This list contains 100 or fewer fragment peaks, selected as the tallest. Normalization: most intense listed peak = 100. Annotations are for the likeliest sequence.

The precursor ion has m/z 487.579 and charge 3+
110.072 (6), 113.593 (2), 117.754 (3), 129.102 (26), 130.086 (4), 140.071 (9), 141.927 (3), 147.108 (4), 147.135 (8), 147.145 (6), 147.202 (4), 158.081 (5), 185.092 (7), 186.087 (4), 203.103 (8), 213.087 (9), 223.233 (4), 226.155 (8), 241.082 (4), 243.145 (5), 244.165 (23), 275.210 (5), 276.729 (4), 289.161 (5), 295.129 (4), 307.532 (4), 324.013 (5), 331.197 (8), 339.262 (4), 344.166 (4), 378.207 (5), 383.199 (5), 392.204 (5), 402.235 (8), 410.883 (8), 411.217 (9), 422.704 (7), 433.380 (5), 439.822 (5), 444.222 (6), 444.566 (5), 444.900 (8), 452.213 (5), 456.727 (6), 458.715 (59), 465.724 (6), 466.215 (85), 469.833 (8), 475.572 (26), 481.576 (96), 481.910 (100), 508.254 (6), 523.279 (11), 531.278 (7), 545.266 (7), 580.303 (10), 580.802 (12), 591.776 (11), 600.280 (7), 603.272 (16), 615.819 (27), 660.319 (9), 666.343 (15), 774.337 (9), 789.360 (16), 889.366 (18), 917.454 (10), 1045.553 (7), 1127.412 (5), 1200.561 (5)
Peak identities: y2 +PK (244.17); y3 +S (331.20); y4 +A (402.24); y5 +E (531.28); y6 +E (660.32); y7 +E (789.36); y8 +K (917.45); y9 +K (1045.55); y9 2+ (523.28); y10 2+ +N (580.30); y11 2+ +A (615.82); y11 3+ (410.88); y12 2+ +T (666.34); y12 3+ (444.57); y1-H2O (129.10); y1-NH3 (130.09); y2-H2O (226.16); b2-H2O (213.09); b7-H2O 2+ (392.20); b8-H2O 2+ (456.73); b11-H2O 2+ (600.28); a2 (203.10); precursor-H2O 3+ (481.58); int(SP) (185.09); int(AN) (186.09); int(NK) (243.15); y11 3+ M+1 (411.22); y12 3+ M+1 (444.90); precursor-H2O 3+ M+1 (481.91); y10 2+ M+1 (580.80)
Best match: ETANKKEEEASPK (0.99)
Mods: none
Molecular formula: C60H101N17O25
Calculated mass: 1459.7155 Da
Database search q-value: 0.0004

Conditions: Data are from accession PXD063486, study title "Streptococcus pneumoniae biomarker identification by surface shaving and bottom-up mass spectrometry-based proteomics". Taxonomy: Streptococcus pneumoniae. Surface proteomics of 11 genetically diverse clinical Streptococcus pneumoniae strains, selected by pan-genome analysis, to find species-specific protein and peptide biomarkers for diagnostics and treatment targets. Each strain was surface-shaved with trypsin in three biological replicates and analysed by label-free LC-MS/MS. Conditions of this sample: strain: CCUG 17113; material: intact cells (surface-shaved peptides); medium: Columbia agar with 5% horse blood; time: 18 h (stationary phase); extract: trypsin surface shaving; method: Orbitrap Fusion Lumos, DDA. Proteins were proteolysed with trypsin.